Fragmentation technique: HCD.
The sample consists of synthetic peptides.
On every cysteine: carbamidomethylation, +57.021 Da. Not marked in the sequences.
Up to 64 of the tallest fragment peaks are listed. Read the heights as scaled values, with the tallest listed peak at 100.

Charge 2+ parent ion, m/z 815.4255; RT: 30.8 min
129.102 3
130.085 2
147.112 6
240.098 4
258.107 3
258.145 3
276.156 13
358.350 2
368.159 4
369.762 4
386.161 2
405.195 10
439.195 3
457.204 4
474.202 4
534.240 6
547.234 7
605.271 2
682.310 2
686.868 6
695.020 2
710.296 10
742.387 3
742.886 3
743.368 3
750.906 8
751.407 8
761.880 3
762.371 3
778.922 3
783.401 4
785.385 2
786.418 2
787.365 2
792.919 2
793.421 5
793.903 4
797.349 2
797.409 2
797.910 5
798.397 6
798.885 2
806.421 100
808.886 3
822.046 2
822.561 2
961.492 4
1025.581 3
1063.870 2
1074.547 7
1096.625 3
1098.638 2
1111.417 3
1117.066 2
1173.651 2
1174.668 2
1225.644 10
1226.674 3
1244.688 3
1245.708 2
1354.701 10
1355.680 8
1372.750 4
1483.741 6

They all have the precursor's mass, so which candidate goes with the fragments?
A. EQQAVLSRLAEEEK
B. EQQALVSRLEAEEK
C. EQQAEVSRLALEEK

A (EQQAVLSRLAEEEK). Matching the b and y ions to the spectrum gives 20 for A, 18 for B and 15 for C.

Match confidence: 99%
Identified fragments:
y1: 147.112
y2: 276.156
y3: 405.195
y4: 534.240
y5: 605.271
y8: 961.492
y10: 1173.651
y11: 1244.688
y12: 1372.750
y12^2: 686.868
y13^2: 750.906
b2: 258.107
b3: 386.161
b4: 457.204
b9: 1025.581
b10: 1096.625
b11: 1225.644
b12: 1354.701
b13: 1483.741
b13^2: 742.387
y1-H2O: 129.102
y1-NH3: 130.085
y2-H2O: 258.145
y11-H2O: 1226.674
b2-H2O: 240.098
b3-H2O: 368.159
b4-H2O: 439.195
parent-H2O^2: 806.421
b13^2 iso1: 742.886
y13^2 iso1: 751.407